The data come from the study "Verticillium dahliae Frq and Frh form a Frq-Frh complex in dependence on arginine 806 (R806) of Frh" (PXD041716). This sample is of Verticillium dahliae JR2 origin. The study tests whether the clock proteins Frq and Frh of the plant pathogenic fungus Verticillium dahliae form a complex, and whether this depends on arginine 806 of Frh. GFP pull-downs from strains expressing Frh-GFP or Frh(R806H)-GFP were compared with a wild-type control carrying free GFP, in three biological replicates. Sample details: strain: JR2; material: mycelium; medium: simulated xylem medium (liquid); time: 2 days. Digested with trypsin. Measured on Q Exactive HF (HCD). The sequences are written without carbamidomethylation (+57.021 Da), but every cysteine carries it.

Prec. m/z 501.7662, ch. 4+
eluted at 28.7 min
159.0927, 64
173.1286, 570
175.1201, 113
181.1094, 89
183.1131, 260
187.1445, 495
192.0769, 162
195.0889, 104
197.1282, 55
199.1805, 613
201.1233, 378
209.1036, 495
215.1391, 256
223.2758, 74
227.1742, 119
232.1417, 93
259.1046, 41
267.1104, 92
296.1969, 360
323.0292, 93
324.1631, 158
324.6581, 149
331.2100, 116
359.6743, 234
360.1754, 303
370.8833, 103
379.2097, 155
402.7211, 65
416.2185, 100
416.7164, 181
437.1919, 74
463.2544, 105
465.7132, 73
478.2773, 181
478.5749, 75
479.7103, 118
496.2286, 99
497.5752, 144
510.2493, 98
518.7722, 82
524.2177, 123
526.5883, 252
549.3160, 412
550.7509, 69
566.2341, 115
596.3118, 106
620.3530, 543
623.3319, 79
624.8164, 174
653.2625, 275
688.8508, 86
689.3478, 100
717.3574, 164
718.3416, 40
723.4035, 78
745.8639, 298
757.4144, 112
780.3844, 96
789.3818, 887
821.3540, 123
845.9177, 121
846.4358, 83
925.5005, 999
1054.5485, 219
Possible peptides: {"VTLISGGGAGHEPAHAAFVGR": "firm"}
Formula: C88H138N28O26
Theoretical neutral mass: 2003.0337 Da
Intensity explained: 75%
Measured neutral mass: 2003.036 Da
Stretches of unproven order: V1-T2, G8-A9, P13-A14
Explained peaks:
mz,ion
173.1286,a2
175.1201,y1
181.1094,int. AH-CO
183.1131,b2-H2O
187.1445,int. TL-CO
195.0889,int. GH
197.1282,int. TL-H2O
199.1805,int. LI-CO
201.1233,b2
209.1036,int. AH
215.1391,int. TL
227.1742,int. LI
232.1417,y2
259.1046,int. SGGG
267.1104,int. HE
296.1969,b3-H2O
331.2100,y3
379.2097,y7^2
463.2544,y9^2
478.2773,y4
478.5749,y15^3
497.5752,y16^3
518.7722,y10-H2O^2
526.5883,y17^3
549.3160,y5
596.3118,y11^2
620.3530,y6
624.8164,y12^2
688.8508,y14^2
689.3478,y14^2+i
717.3574,y15^2
745.8639,y16^2
757.4144,y7
780.3844,y17-H2O^2
789.3818,y17^2
845.9177,y18^2
925.5005,y9
1054.5485,y10